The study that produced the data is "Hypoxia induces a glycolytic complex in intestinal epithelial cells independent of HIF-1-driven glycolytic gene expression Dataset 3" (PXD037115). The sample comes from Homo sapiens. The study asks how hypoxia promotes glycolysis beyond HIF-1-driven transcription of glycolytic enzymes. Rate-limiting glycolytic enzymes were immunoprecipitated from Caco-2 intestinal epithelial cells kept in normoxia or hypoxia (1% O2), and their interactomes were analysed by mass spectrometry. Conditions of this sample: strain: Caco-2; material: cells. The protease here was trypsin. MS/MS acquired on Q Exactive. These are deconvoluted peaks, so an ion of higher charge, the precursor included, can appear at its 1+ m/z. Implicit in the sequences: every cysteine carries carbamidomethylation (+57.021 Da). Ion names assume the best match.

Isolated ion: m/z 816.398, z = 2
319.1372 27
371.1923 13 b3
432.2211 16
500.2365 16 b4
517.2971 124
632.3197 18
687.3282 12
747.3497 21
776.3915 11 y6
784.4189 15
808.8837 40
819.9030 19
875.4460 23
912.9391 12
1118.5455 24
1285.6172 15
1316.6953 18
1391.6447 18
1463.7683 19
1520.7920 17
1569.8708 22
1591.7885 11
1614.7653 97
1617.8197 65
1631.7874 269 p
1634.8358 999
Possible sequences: {"QLEEQLDNETKER": "favoured"}
Observed mass: 1630.781 Da